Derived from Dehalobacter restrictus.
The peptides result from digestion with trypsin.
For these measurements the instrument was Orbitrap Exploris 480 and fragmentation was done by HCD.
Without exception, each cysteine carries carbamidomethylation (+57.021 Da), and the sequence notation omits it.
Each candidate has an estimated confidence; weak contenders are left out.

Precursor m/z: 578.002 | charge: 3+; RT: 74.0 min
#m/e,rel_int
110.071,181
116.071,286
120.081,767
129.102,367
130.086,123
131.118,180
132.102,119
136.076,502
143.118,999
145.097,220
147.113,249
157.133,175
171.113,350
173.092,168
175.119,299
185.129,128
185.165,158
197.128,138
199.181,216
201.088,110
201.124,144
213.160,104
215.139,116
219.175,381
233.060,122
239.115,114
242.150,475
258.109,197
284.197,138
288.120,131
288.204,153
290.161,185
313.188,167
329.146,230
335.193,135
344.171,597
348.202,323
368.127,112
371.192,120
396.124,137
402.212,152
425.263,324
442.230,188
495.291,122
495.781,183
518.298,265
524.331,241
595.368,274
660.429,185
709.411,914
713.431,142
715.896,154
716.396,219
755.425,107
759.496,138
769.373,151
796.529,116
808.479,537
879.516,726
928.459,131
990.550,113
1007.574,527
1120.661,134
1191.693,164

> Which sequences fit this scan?
GIIQEALQAVNAVHLR (0.99)

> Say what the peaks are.
Imm-H	110.071
a2	143.118
int. AL-CO	157.133
b2	171.113
int. EA-CO	173.092
y1	175.119
int. AL	185.129
int. EA	201.088
int. IQ	242.150
int. QE	258.109
b3	284.197
y2	288.204
int. ALQ	313.188
int. QEA	329.146
int. IQE	371.192
y3	425.263
int. IQEA	442.230
y9-NH3(2+)	495.781
y4	524.331
y5	595.368
y6	709.411
y13-H2O(2+)	715.896
y13-NH3(2+)	716.396
y7	808.479
y8	879.516
y9-NH3	990.550
y9	1007.574
y10	1120.661
y11	1191.693

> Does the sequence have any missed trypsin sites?
Zero.

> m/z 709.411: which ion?
The peak at m/z 709.411 comes from y6, that is, the last 6 residues (NAVHLR), charge 1+.